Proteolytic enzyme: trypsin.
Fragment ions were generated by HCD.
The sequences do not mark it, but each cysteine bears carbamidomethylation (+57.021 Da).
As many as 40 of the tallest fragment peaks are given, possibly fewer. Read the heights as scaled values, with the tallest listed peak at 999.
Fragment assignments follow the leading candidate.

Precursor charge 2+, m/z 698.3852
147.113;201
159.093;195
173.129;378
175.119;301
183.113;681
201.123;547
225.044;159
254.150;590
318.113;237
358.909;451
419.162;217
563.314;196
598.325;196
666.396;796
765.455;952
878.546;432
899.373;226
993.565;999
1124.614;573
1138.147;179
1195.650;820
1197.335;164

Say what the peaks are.
y1 175.12 | y5 666.40 | y6 765.46 | y7 878.55 | y8 993.57 | y9 1124.61 | y10 1195.65 | y10++ 598.33 | b2 201.12 | b2-H2O 183.11 | b3-H2O 254.15 | a2 173.13 | int(AMD) 318.11 | int(TAMD) 419.16

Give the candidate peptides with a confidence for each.
1) VTAMDIVYSLKR - very strong, 99%

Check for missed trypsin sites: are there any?
1, located after K11.